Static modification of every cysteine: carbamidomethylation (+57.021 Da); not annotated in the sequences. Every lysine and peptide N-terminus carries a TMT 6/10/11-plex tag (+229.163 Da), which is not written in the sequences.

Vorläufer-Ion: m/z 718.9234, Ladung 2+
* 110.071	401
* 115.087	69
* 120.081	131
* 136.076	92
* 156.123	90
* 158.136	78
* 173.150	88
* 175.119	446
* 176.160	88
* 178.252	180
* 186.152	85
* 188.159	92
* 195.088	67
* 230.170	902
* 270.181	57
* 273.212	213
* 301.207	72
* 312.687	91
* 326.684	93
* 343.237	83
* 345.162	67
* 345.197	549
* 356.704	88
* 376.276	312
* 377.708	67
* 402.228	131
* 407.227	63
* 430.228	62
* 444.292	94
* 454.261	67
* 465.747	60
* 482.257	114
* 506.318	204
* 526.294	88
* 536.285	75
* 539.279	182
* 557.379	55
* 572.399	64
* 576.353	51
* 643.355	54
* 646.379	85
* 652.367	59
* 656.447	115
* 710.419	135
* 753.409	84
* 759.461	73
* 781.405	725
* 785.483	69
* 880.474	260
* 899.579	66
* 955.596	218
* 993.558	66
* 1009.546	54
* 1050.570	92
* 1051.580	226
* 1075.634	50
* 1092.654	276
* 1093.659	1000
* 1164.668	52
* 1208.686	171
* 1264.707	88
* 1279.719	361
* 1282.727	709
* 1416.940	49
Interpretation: DHGLEVLGLVR
How sure: confident, 99%
PTMs: only the fixed ones; Elemental formula: C61[13C]4H110N17[15N]O18; Theoretical neutral mass: 1435.8350 Da; Matched intensity: 46%; Bonds covered: 9 of 10; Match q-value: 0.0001
Fragment annotation: 110.071 (immonium H), 175.119 (y1), 230.170 (cleaved tag), 270.181 (internal-VLG), 345.197 (b1), 444.292 (y4), 454.261 (a2), 482.257 (b2), 539.279 (b3), 557.379 (y5), 652.367 (b4), 656.447 (y6), 710.419 (p-17^2), 753.409 (a5), 781.405 (b5), 785.483 (y7), 880.474 (b6), 955.596 (y9), 993.558 (b7), 1050.570 (b8), 1075.634 (y10-17), 1092.654 (y10)

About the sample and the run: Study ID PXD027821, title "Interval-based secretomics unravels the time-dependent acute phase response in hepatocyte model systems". The sample was obtained from Homo sapiens. The study measures time-resolved protein secretion of the hepatocyte cell lines HepG2 and HepaRG after acute-phase stimulation with IL1b or IL6, using short serum-free collection windows over several days. It also tests ADAM and matrix metalloprotease inhibitors, such as TAPI-0, for their effect on cell surface shedding. Samples were multiplexed with TMT labels. Conditions of this sample: material: secretome (cell culture supernatant). Protease used: trypsin. Tandem mass spectra were obtained on Q Exactive.